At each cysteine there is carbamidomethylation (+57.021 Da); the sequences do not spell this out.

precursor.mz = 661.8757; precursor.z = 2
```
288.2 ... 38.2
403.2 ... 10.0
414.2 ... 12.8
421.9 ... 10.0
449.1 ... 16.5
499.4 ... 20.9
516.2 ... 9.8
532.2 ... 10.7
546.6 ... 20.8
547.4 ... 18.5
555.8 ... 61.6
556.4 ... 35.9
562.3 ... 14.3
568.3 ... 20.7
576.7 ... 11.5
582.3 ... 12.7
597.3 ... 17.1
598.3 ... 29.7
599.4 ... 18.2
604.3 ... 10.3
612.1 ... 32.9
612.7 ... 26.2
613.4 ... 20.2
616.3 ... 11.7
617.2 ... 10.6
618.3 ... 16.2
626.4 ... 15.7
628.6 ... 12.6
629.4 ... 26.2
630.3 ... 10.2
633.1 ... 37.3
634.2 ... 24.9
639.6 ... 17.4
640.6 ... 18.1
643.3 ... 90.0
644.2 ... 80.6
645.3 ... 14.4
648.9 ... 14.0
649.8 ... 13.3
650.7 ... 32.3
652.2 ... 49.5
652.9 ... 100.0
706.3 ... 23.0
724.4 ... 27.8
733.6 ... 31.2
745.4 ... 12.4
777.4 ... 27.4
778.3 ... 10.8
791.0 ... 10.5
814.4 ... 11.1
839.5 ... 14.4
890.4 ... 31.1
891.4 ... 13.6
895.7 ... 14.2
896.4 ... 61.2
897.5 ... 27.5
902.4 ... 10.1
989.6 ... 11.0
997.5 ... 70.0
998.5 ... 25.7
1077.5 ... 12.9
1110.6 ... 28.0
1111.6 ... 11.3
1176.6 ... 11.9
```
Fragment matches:
y5	568.3
y7 +GV	724.4
y8 +D	839.5
y9 +G	896.4
y10 +T	997.5
y10²⁺	499.4
y11 +L	1110.6
y11²⁺	555.8
b11	1077.5
b12 +V	1176.6
parent-H2O²⁺	652.9
y9+i	897.5
y10+i	998.5
y11+i	1111.6
Match: VLLTGDGVNAHVK 99%
Mods: none | Explained intensity: 31% | Bonds covered: 8 of 12 | Organism: Chlamydomonas reinhardtii | Order not shown by the fragments: V1-L2, G7-V8, N9-H11

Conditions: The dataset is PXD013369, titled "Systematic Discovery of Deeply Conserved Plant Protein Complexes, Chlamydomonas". The sample material stems from Chlamydomonas reinhardtii. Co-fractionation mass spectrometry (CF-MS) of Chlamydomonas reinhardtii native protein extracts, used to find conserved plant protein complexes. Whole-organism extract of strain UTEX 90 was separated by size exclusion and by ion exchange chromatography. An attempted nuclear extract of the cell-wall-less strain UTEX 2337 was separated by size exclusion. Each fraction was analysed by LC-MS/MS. Conditions of this sample: run type: fraction series; material: whole cells; fraction: 50. Protease: trypsin. Fragmentation = CID. MS2 resolution: low (0.5 m/z tolerance).